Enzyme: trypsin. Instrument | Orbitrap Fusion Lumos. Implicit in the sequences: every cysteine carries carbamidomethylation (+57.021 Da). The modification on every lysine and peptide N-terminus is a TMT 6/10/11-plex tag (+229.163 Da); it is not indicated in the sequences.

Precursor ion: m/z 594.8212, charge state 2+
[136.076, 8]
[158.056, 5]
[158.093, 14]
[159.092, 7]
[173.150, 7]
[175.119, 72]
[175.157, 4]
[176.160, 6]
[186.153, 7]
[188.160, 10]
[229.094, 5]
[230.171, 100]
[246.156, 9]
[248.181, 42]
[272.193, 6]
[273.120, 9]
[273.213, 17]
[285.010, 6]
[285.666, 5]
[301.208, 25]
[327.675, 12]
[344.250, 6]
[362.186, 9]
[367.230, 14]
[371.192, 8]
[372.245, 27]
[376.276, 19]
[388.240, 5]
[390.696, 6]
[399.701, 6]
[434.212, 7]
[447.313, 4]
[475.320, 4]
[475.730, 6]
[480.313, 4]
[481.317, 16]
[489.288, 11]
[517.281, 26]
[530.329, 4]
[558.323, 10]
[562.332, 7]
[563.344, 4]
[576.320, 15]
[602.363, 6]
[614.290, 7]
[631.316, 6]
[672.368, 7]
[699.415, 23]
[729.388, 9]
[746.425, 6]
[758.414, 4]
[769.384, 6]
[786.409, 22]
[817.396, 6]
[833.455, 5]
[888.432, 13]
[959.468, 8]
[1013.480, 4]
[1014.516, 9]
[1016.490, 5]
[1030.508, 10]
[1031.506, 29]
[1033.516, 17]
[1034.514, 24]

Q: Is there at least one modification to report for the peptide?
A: Negative.

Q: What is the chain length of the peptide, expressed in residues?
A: Number of residues: 9.

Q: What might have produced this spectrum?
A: AAWNGGLDR
Posterior probability: 99%

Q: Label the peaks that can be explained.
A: y1 175.119, y6 631.316, y7 817.396, y8 888.432, b1 301.208, b2 372.245, b3 558.323, b4 672.368, b5 729.388, b6 786.409, b8 1014.516, y1-NH3 158.093, y2-NH3 273.120, y6-NH3 614.290, b6-NH3 769.384, a1 273.213, a2 344.250, a3 530.329, a6 758.414, int NGG 229.094, Imm-W 159.092, intact tag 230.171

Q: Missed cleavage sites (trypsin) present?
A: Missed cleavages: none.